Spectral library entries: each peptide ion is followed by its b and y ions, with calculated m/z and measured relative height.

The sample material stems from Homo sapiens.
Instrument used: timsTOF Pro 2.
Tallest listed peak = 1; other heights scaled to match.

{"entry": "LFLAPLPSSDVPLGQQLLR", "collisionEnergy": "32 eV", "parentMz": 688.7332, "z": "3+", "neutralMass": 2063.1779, "peaks": [[414.259,1.00,"y7^2+"],[445.281,0.62,"b4"],[462.785,0.86,"y8^2+"],[542.334,0.54,"b5"],[655.418,0.47,"b6"],[657.404,0.93,"y5"],[705.391,0.87,"y13^2+"],[714.426,0.62,"y6"],[924.562,0.65,"y8"],[1023.631,0.33,"y9"],[1041.562,0.37,"b10"],[1138.658,0.96,"y10"],[1140.630,0.49,"b11"]]}

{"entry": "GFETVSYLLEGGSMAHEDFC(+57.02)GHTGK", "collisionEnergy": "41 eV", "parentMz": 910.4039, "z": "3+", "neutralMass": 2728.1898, "peaks": [[205.097,0.27,"b2"],[334.140,0.26,"b3"],[435.187,0.34,"b4"],[442.241,0.31,"y4"],[499.262,0.17,"y5"],[534.256,0.17,"b5"],[594.249,0.40,"y10^2+"],[621.288,0.49,"b6"],[659.293,0.22,"y6"],[767.314,0.24,"y14^2+"],[784.351,0.02,"b7"],[795.825,0.22,"y15^2+"],[806.361,0.17,"y7"],[860.346,0.17,"y16^2+"],[897.435,0.19,"b8"],[916.888,0.43,"y17^2+"],[921.388,0.16,"y8"],[973.430,0.40,"y18^2+"],[1054.962,0.12,"y19^2+"],[1098.478,1.00,"y20^2+"],[1148.012,0.34,"y21^2+"],[1187.490,0.12,"y10"],[1198.536,0.33,"y22^2+"],[1258.527,0.10,"y11"],[1263.057,0.27,"y23^2+"],[1263.539,0.10,"b23^2+"],[1533.621,0.06,"y14"],[1590.642,0.13,"y15"]]}

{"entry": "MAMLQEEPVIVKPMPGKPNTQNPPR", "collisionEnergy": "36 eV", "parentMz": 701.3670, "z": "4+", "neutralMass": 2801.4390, "peaks": [[334.125,0.59,"b3"],[369.224,0.76,"y3"],[603.323,0.92,"y11^2+"],[611.326,0.08,"y5"],[712.374,0.41,"y6"],[717.370,1.00,"y13^2+"],[781.417,0.82,"y14^2+"],[826.417,0.49,"y7"],[830.951,0.46,"y15^2+"],[887.493,0.72,"y16^2+"],[923.469,0.77,"y8"],[937.027,0.34,"y17^2+"],[985.554,0.12,"y18^2+"],[1050.075,0.65,"y19^2+"],[1051.564,0.70,"y9"],[1178.626,0.67,"y21^2+"],[1205.639,0.51,"y11"],[1433.732,0.33,"y13"],[1561.827,0.29,"y14"]]}

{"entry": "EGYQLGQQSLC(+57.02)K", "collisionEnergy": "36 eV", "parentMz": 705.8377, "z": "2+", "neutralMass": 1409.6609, "peaks": [[420.228,1.00,"y3"],[635.318,0.32,"y5"],[763.377,0.70,"y6"],[820.398,0.36,"y7"],[933.482,0.84,"y8"],[1061.541,0.66,"y9"],[1264.563,0.34,"b11"]]}

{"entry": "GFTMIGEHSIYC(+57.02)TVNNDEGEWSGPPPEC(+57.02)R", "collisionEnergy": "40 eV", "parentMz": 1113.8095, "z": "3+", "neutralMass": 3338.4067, "peaks": [[329.652,0.33,"y5^2+"],[335.150,0.42,"y2"],[378.179,0.72,"y6^2+"],[437.200,0.50,"b8^2+"],[464.192,0.36,"y3"],[543.245,0.39,"y9^2+"],[550.269,0.34,"b5"],[561.245,0.18,"y4"],[607.291,0.28,"b6"],[618.790,0.15,"b11^2+"],[636.277,0.29,"y11^2+"],[658.298,0.48,"y5"],[700.799,0.30,"y12^2+"],[755.350,0.50,"y6"],[758.312,0.26,"y13^2+"],[798.863,0.34,"b14^2+"],[812.372,1.00,"y7"],[815.334,0.13,"y14^2+"],[855.884,0.23,"b15^2+"],[872.355,0.40,"y15^2+"],[873.392,0.12,"b8"],[899.404,0.98,"y8"],[912.906,0.49,"b16^2+"],[921.889,0.45,"y16^2+"],[960.424,0.24,"b9"],[970.419,0.18,"b17^2+"],[972.413,0.61,"y17^2+"],[1034.941,0.16,"b18^2+"],[1052.428,0.16,"y18^2+"],[1063.451,0.08,"b19^2+"],[1073.508,0.20,"b10"],[1085.483,0.11,"y9"],[1127.973,0.12,"b20^2+"],[1214.526,0.29,"y10"],[1221.012,0.41,"b21^2+"],[1236.572,0.17,"b11"],[1264.528,0.34,"b22^2+"],[1271.547,0.24,"y11"],[1293.039,0.25,"b23^2+"],[1341.565,0.31,"b24^2+"],[1395.580,0.39,"y24^2+"],[1400.590,0.29,"y12"],[1497.650,0.15,"b13"],[1517.642,0.13,"y26^2+"],[1596.719,0.03,"b14"]]}

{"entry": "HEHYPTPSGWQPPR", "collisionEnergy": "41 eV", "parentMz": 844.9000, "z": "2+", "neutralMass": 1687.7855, "peaks": [[267.109,0.63,"b2"],[567.231,1.00,"b4"],[924.469,0.35,"y8"],[1122.569,0.31,"y10"],[1285.632,0.32,"y11"]]}

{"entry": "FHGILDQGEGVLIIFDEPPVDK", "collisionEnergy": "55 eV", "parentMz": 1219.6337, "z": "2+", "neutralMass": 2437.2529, "peaks": [[455.240,0.96,"b4"],[555.314,1.00,"y5"],[684.356,0.70,"y6"],[799.383,0.53,"y7"],[946.452,0.90,"y8"],[1059.536,0.46,"y9"]]}

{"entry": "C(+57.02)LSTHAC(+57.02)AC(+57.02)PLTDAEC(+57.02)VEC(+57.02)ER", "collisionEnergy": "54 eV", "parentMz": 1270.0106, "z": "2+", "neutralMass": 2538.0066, "peaks": [[593.235,0.67,"y4"],[670.298,0.53,"b6"],[852.334,0.72,"y6"],[901.365,0.51,"b8"],[1061.396,0.46,"b9"],[1271.533,1.00,"b11"]]}

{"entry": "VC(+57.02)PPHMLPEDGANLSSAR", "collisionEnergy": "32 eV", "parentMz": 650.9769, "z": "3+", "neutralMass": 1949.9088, "peaks": [[260.106,0.53,"b2"],[333.188,0.62,"y3"],[418.201,0.53,"b7^2+"],[420.220,0.72,"y4"],[454.212,0.43,"b4"],[533.304,0.50,"y5"],[558.768,0.74,"y11^2+"],[617.273,0.60,"b11^2+"],[647.347,0.88,"y6"],[652.792,0.38,"b12^2+"],[718.384,0.40,"y7"],[722.311,0.24,"b6"],[766.355,0.47,"b14^2+"],[775.406,0.43,"y8"],[797.886,0.82,"y15^2+"],[835.395,0.20,"b7"],[846.412,1.00,"y16^2+"],[853.387,0.37,"b16^2+"],[890.433,0.25,"y9"],[932.448,0.30,"b8"],[1019.475,0.29,"y10"],[1116.528,0.36,"y11"],[1233.539,0.17,"b11"]]}

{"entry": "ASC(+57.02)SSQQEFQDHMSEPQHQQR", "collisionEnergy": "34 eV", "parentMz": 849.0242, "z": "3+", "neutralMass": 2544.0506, "peaks": [[319.107,0.75,"b3"],[406.139,0.74,"b4"],[431.236,0.47,"y3"],[505.244,0.61,"y8^2+"],[621.230,0.23,"b6"],[696.354,0.63,"y5"],[696.807,1.00,"y11^2+"],[760.837,0.84,"y12^2+"],[793.406,0.55,"y6"],[834.371,0.70,"y13^2+"],[878.331,0.67,"b8"],[898.892,0.47,"y14^2+"],[922.449,0.55,"y7"],[962.921,0.69,"y15^2+"],[1009.481,0.75,"y8"],[1025.399,0.33,"b9"],[1026.951,0.72,"y16^2+"],[1070.467,0.55,"y17^2+"],[1113.983,0.64,"y18^2+"],[1185.977,0.36,"b20^2+"],[1193.998,0.71,"y19^2+"]]}

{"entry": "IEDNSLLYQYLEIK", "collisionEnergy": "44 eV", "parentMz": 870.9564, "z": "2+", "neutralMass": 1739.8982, "peaks": [[260.197,0.65,"y2"],[389.239,0.77,"y3"],[472.204,1.00,"b4"],[502.324,0.72,"y4"],[559.236,0.35,"b5"],[665.387,0.77,"y5"],[672.320,0.65,"b6"],[785.404,0.92,"b7"],[793.445,0.71,"y6"],[956.509,0.50,"y7"],[1069.593,0.42,"y8"],[1269.709,0.62,"y10"],[1352.673,0.27,"b11"],[1383.752,0.18,"y11"],[1498.779,0.49,"y12"]]}

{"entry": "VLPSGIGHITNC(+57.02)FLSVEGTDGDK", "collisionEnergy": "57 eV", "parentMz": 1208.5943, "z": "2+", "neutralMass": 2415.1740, "peaks": [[567.350,0.88,"b6"],[592.257,0.09,"y6"],[721.300,0.72,"y7"],[761.430,0.52,"b8"],[874.515,0.85,"b9"],[907.400,1.00,"y9"]]}

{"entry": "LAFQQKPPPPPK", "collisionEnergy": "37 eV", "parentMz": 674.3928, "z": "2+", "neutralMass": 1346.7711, "peaks": [[244.166,0.59,"y2"],[332.197,0.40,"b3"],[341.218,0.31,"y3"],[438.271,0.64,"y4"],[535.324,0.47,"y5"],[632.377,0.76,"y6"],[760.472,1.00,"y7"],[813.462,0.38,"b7"],[1007.567,0.04,"b9"]]}

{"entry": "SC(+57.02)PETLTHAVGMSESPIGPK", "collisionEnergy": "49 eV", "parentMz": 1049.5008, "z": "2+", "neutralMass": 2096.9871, "peaks": [[248.070,1.00,"b2"],[688.297,0.42,"b6"],[814.430,0.70,"y8"],[926.404,0.23,"b8"],[1002.492,0.78,"y10"],[1101.561,0.97,"y11"],[1172.598,0.57,"y12"],[1309.657,0.10,"y13"]]}